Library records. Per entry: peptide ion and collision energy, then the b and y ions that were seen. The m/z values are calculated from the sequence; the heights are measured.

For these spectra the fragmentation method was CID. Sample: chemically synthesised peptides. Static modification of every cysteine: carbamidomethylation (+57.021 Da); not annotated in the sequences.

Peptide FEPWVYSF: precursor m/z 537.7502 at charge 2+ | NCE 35
166.086 36 y(1)
253.118 18 y(2)
277.118 18 b(2)
374.171 27 b(3)
416.182 27 y(3)
515.250 100 y(4)
659.319 18 b(5)
701.329 18 y(5)
798.382 18 y(6)
909.414 36 b(7)

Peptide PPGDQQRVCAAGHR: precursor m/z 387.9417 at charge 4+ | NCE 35
156.593 9 y(2)++
175.119 10 y(1)
185.103 8 y(3)++
220.622 9 y(4)++
256.140 2 y(5)++
257.462 2 y(7)+++
309.496 1 y(8)+++
312.178 13 y(2)
336.156 2 y(6)++
352.182 2 y(9)+++
367.161 20 b(4)
369.199 100 y(3)
390.193 2 b(7)++
394.868 2 y(10)+++
433.211 2 y(11)+++
440.236 58 y(4)
452.218 2 y(12)+++
458.883 3 b(13)+++
463.741 7 y(8)++
484.569 70 y(13)+++
495.220 4 b(5)
511.274 17 y(5)
519.743 52 b(9)++
527.770 6 y(9)++
555.261 89 b(10)++
590.780 11 b(11)++
591.799 2 y(10)++
619.291 4 b(12)++
649.313 2 y(11)++
671.304 3 y(6)
677.823 1 y(12)++
726.350 1 y(13)++

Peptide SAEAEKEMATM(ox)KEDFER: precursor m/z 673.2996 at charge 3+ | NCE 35
288.119 8 b(3)
412.201 8 y(6)++
451.230 58 y(3)
485.719 17 y(7)++
488.199 8 b(5)
536.242 25 y(8)++
566.257 33 y(4)
571.761 8 y(9)++
598.252 17 b(11)++
637.281 25 y(10)++
662.300 17 b(12)++
695.299 75 y(5)
701.802 25 y(11)++
745.336 17 b(7)
765.850 58 y(12)++
784.334 42 b(14)++
823.394 42 y(6)
830.371 50 y(13)++
857.869 17 b(15)++
865.890 100 y(14)++
876.377 17 b(8)
922.390 25 b(16)++
930.411 83 y(15)++
947.414 17 b(9)
970.430 8 y(7)